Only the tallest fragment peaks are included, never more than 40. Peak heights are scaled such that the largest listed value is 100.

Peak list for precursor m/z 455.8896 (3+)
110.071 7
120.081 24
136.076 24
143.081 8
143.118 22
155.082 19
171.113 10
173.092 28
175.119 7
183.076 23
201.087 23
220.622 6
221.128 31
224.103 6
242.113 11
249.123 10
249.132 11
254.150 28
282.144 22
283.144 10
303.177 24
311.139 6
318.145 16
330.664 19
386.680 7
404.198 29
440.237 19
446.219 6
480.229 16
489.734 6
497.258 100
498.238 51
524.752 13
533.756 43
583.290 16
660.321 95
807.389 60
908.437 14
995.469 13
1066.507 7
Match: EAVASTFYGHAGR
Posterior probability: 0.99
Modifications: none | Chemical formula: C60H88N18O19 | Monoisotopic mass: 1364.6473 Da | Mass error: -0.3 ppm | Explained intensity: 88% | Bonds covered: 10 of 12 | Protein: Aminotransferase class I/classII large domain-containing protein (CHLRE_17g734200v5, A8IW39) | Residues: 118-130 | Measured neutral mass: 1364.647 Da
Fragment annotation:
175.119  y(1)
303.177  y(3)
440.237  y(4)
220.622  y(4) 2+
497.258  y(5)
249.132  y(5) 2+
660.321  y(6)
330.664  y(6) 2+
807.389  y(7)
404.198  y(7) 2+
908.437  y(8)
995.469  y(9)
498.238  y(9) 2+
1066.507  y(10)
533.756  y(10) 2+
583.290  y(11) 2+
201.087  b(2)
480.229  y(5)-NH3
524.752  y(10)-H2O 2+
183.076  b(2)-H2O
282.144  b(3)-H2O
173.092  a(2)
143.118  internal AV-CO
171.113  internal AV
221.128  internal TF-CO
249.123  internal TF
283.144  internal FY-CO
311.139  internal FY
110.071  imm H
120.081  imm F
136.076  imm Y

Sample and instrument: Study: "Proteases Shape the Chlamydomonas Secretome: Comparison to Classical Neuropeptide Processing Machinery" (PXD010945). Sample: Chlamydomonas reinhardtii. Sample details: material: soluble secretome of mating gametes; extract: SDS-PAGE gel slice, tryptic digest. The digest was prepared with trypsin. The mass spectrometer used for acquisition was Orbitrap Fusion.